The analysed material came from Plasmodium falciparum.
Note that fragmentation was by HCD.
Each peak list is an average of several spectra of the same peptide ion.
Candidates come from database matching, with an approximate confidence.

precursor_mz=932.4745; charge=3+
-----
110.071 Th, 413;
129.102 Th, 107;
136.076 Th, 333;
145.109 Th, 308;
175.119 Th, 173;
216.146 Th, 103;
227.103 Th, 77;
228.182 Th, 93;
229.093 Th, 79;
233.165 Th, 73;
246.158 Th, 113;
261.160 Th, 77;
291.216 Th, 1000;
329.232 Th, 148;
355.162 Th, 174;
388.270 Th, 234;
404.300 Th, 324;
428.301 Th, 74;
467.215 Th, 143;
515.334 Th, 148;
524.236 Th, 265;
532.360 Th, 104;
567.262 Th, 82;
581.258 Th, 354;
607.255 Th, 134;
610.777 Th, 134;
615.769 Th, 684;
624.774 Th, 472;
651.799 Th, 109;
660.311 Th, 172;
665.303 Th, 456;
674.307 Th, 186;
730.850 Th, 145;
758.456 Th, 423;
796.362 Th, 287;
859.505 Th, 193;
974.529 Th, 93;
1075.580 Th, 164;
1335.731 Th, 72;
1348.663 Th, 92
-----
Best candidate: [iTRAQ4plex]-SNSTFDHNNSVIFLTDTPEQIK[iTRAQ4plex], probability 0.99
Mods: an iTRAQ 4-plex tag on the N-terminus and an iTRAQ 4-plex tag on K22
Matched intensity: 76%
Cleavages seen: 14 of 21
Fragment assignments: 291.216: y1 | 404.300: y2 | 532.360: y3 | 758.456: y5 | 859.505: y6 | 974.529: y7 | 1075.580: y8 | 1335.731: y10 | 796.362: b6 | 467.215: b7++ | 524.236: b8++ | 581.258: b9++ | 624.774: b10++ | 674.307: b11++ | 730.850: b12++ | 515.334: y3-NH3 | 615.769: b10-H2O++ | 665.303: b11-H2O++ | 227.103: internal-PE | 229.093: internal-NN | 233.165: internal-IF-CO | 261.160: internal-IF | 355.162: internal-PEQ | 110.071: imm H | 145.109: whole tag